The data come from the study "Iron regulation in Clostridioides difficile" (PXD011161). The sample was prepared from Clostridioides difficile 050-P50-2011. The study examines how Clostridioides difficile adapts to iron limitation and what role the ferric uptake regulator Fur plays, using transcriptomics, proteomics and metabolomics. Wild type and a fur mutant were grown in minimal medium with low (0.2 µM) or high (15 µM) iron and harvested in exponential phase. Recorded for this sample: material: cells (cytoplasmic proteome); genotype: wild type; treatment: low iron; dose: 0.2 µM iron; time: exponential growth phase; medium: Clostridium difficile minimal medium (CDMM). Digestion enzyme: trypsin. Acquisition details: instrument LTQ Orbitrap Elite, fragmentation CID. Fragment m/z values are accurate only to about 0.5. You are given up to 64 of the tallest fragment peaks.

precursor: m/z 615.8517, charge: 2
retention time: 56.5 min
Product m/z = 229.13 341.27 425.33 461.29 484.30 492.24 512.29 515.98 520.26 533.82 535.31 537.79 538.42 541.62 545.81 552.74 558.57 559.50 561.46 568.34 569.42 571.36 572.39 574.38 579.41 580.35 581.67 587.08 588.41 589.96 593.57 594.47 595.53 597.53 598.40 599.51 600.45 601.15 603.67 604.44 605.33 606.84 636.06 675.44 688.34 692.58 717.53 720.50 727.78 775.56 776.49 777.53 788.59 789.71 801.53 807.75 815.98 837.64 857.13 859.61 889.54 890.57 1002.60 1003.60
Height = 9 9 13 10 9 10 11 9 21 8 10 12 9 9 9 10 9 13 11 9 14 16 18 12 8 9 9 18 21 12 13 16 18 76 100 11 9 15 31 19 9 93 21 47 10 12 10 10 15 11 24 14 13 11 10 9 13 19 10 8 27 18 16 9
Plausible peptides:
- EVLTISIVDNK - 0.99
Modifications: none | Chemical formula: C54H95N13O19 | Calculated mass: 1229.6867 Da | Measured neutral mass: 1229.689 Da
Fragment ions: 229.13 -> b2+ | 425.33 -> b4-H2O+ | 538.42 -> b5-H2O+ | 588.41 -> y5+ | 606.84 -> prec-H2O++ | 675.44 -> y6+ | 788.59 -> y7+ | 837.64 -> b8-H2O+ | 889.54 -> y8+ | 890.57 -> y8+ 13C | 1002.60 -> y9+ | 1003.60 -> y9+ 13C